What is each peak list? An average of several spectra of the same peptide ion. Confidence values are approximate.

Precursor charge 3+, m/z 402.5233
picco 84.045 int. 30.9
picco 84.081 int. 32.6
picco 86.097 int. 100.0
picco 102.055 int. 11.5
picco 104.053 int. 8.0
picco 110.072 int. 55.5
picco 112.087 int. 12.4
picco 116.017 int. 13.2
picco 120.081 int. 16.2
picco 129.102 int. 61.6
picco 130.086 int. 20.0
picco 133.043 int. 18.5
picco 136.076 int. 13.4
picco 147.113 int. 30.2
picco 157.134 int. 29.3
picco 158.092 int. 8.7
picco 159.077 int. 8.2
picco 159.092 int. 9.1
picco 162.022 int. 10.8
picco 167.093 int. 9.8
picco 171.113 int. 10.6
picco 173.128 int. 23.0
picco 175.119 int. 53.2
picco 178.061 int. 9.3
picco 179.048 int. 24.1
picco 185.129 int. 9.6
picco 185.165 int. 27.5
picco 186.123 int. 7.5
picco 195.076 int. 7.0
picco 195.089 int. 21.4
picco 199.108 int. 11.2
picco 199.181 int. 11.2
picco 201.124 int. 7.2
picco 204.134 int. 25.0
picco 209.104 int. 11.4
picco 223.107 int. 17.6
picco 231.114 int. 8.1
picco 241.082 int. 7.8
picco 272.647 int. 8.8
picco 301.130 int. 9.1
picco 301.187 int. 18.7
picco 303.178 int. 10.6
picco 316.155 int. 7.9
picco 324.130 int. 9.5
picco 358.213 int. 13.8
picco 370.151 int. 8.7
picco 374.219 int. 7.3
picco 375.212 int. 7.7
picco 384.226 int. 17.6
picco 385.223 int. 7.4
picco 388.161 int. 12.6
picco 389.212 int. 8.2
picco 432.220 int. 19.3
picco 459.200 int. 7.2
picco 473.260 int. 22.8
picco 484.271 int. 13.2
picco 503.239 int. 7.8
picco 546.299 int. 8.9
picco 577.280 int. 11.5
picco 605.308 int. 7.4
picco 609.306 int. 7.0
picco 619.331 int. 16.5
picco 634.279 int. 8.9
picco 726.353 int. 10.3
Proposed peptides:
#1 SYHALMRPAC(cam) [99%]
Mods: carbamidomethylation on C10; Calculated mass: 1204.5481 Da; Source protein: FMN reductase (NADH) RutF (rutF, P75893); Location: 155-164; Order not fixed by the main ion series: S1-H3, R7-A9
Ion assignments:
picco 84.045 int. 30.9 <?>
picco 84.081 int. 32.6 <?>
picco 86.097 int. 100.0 <L/I immonium>
picco 102.055 int. 11.5 <?>
picco 104.053 int. 8.0 <M immonium>
picco 110.072 int. 55.5 <H immonium>
picco 112.087 int. 12.4 <R-NH3 immonium>
picco 116.017 int. 13.2 <?>
picco 120.081 int. 16.2 <?>
picco 129.102 int. 61.6 <?>
picco 130.086 int. 20.0 <?>
picco 133.043 int. 18.5 <C(cam) immonium>
picco 136.076 int. 13.4 <Y immonium>
picco 147.113 int. 30.2 <?>
picco 157.134 int. 29.3 <?>
picco 158.092 int. 8.7 <?>
picco 159.077 int. 8.2 <?>
picco 159.092 int. 9.1 <?>
picco 162.022 int. 10.8 <?>
picco 167.093 int. 9.8 <?>
picco 171.113 int. 10.6 <?>
picco 173.128 int. 23.0 <?>
picco 175.119 int. 53.2 <?>
picco 178.061 int. 9.3 <?>
picco 179.048 int. 24.1 <y_1>
picco 185.129 int. 9.6 <?>
picco 185.165 int. 27.5 <?>
picco 186.123 int. 7.5 <?>
picco 195.076 int. 7.0 <?>
picco 195.089 int. 21.4 <?>
picco 199.108 int. 11.2 <?>
picco 199.181 int. 11.2 <?>
picco 201.124 int. 7.2 <?>
picco 204.134 int. 25.0 <?>
picco 209.104 int. 11.4 <?>
picco 223.107 int. 17.6 <a_2>
picco 231.114 int. 8.1 <?>
picco 241.082 int. 7.8 <?>
picco 272.647 int. 8.8 <?>
picco 301.130 int. 9.1 <?>
picco 301.187 int. 18.7 <?>
picco 303.178 int. 10.6 <?>
picco 316.155 int. 7.9 <?>
picco 324.130 int. 9.5 <?>
picco 358.213 int. 13.8 <?>
picco 370.151 int. 8.7 <b_3-H2O>
picco 374.219 int. 7.3 <?>
picco 375.212 int. 7.7 <?>
picco 384.226 int. 17.6 <?>
picco 385.223 int. 7.4 <?>
picco 388.161 int. 12.6 <b_3>
picco 389.212 int. 8.2 <?>
picco 432.220 int. 19.3 <?>
picco 459.200 int. 7.2 <b_4>
picco 473.260 int. 22.8 <?>
picco 484.271 int. 13.2 <?>
picco 503.239 int. 7.8 <y_4>
picco 546.299 int. 8.9 <?>
picco 577.280 int. 11.5 <?>
picco 605.308 int. 7.4 <?>
picco 609.306 int. 7.0 <?>
picco 619.331 int. 16.5 <?>
picco 634.279 int. 8.9 <y_5>
picco 726.353 int. 10.3 <?>

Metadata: The biological source of the sample is Escherichia coli. The fragments were produced by HCD.